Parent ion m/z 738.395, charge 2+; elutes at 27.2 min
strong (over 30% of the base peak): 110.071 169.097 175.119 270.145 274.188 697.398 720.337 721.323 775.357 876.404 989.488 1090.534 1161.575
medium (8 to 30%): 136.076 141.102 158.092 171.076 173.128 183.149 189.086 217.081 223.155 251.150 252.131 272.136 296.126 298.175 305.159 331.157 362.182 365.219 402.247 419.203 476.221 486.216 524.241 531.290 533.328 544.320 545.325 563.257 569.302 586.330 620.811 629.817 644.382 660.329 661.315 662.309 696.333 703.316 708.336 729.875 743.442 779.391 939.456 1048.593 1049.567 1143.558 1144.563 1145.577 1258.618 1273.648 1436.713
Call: RDPSLKPLSVSYN
Probability correct: 55%
Measured neutral mass: 1474.775 Da
Fragment ions: 136.076 is immonium Y, 272.136 is b2, 296.126 is y2, 569.302 is b5, 697.398 is b6, 729.875 is parent-NH3^2, 779.391 is y7

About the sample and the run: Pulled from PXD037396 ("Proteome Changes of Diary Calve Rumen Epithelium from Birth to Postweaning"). Source organism: Bos taurus. The sample: strain: Holstein; material: rumen epithelium. Protein cleavage by trypsin. These are HCD spectra acquired on Q Exactive HF.